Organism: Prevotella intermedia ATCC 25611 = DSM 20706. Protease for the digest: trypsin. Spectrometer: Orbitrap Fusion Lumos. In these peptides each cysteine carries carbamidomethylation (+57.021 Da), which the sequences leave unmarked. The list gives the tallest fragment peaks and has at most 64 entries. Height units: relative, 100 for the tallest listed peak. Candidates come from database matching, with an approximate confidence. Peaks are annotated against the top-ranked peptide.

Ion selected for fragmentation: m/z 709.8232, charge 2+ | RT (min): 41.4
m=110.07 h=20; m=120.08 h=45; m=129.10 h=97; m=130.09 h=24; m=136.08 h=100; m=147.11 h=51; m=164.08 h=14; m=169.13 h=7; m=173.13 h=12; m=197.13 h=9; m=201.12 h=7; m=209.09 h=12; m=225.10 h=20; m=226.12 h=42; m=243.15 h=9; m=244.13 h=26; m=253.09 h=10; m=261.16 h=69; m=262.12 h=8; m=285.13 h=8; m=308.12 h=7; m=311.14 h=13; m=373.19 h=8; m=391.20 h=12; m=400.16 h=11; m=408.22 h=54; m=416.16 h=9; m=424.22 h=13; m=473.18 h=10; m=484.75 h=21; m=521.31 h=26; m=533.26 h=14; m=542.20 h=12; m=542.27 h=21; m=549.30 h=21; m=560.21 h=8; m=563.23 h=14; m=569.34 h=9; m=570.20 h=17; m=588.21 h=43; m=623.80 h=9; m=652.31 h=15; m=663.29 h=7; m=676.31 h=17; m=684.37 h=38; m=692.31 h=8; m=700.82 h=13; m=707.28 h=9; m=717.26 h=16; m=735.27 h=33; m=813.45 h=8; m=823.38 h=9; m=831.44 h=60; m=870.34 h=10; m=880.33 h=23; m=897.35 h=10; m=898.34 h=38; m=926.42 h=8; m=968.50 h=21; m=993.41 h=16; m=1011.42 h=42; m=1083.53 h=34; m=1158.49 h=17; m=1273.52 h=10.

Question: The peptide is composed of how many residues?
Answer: Residue count: 11.

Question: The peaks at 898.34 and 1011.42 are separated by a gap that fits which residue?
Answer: A difference of 113.08 is observed; it matches leucine or isoleucine (L/I), residue mass 113.08.

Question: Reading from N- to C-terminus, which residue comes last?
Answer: That is lysine (K).

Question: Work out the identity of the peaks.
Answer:
- y1 +K, 147.11
- y2 +N, 261.16
- y3 +F, 408.22
- y4 +L, 521.31
- y5 +Y, 684.37
- y6 +F, 831.44
- y7 +H, 968.50
- y7++, 484.75
- y8 +N[Deamidated], 1083.53
- y8++, 542.27
- y9++ +Y, 623.80
- y10++ +G, 652.31
- b5, 588.21
- b6 +F, 735.27
- b7 +Y, 898.34
- b8 +L, 1011.42
- b9 +F, 1158.49
- y1-H2O, 129.10
- y1-NH3, 130.09
- y2-H2O, 243.15
- y2-NH3, 244.13
- y3-NH3, 391.20
- b5-H2O, 570.20
- b6-H2O, 717.26
- b7-H2O, 880.33
- b8-H2O, 993.41
- a3, 308.12
- a5, 560.21
- a6, 707.28
- a7, 870.34
- parent-H2O++, 700.82
- int(N[Deamidated]H-CO), 225.10
- int(N[Deamidated]H), 253.09
- int(FN), 262.12
- int(HF), 285.13
- int(FY), 311.14
- int(N[Deamidated]HF), 400.16
- int(YN[Deamidated]H), 416.16
- int(FYL), 424.22
- int(GYN[Deamidated]H), 473.18
- int(YN[Deamidated]HF), 563.23
- immonium H, 110.07
- immonium F, 120.08
- immonium Y, 136.08

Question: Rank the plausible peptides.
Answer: DGYN[Deamidated]HFYLFNK (prob. 0.99)

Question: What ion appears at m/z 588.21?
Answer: What appears at m/z 588.21 is b5, namely the first 5 residues (DGYNH), charge 1+.

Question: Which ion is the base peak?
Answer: The signal at m/z 136.08 corresponds to immonium Y, namely the immonium ion of tyrosine.

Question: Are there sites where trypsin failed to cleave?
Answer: No missed sites.